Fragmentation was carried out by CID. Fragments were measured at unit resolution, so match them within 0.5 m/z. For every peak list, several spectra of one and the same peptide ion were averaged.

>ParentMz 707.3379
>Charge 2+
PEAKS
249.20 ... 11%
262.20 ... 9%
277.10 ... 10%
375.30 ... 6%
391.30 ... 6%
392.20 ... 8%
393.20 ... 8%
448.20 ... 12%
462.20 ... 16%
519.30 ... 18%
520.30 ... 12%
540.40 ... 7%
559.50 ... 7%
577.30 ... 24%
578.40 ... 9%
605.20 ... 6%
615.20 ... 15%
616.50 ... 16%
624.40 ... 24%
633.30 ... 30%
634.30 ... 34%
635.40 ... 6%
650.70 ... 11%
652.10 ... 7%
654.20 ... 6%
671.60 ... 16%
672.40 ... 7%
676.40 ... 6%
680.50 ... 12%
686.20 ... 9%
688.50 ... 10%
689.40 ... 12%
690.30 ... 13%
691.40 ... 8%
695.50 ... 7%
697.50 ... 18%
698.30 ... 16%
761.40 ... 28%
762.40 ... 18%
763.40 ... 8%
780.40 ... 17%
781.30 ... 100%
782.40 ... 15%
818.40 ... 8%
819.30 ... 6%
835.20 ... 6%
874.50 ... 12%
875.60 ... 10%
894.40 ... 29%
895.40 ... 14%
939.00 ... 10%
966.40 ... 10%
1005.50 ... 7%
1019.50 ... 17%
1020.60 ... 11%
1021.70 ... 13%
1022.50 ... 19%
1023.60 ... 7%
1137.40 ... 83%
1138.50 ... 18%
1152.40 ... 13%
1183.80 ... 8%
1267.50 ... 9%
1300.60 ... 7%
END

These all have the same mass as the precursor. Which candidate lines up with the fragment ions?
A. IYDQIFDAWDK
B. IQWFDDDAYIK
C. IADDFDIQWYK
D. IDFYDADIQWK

Candidate A, IYDQIFDAWDK. In terms of matched b and y ions, the counts are 19 for A, 4 for B, 5 for C and 7 for D.

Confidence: 0.99
Assigned peaks: 262.20 is y2 | 448.20 is y3 | 519.30 is y4 | 634.30 is y5 | 781.30 is y6 | 391.30 is y6++ | 894.40 is y7 | 1022.50 is y8 | 1137.40 is y9 | 1300.60 is y10 | 650.70 is y10++ | 277.10 is b2 | 392.20 is b3 | 633.30 is b5 | 780.40 is b6 | 966.40 is b8 | 1152.40 is b9 | 1267.50 is b10 | 1005.50 is y8-NH3 | 615.20 is b5-H2O | 249.20 is a2 | 635.40 is y5 isotope | 782.40 is y6 isotope | 1023.60 is y8 isotope | 1138.50 is y9 isotope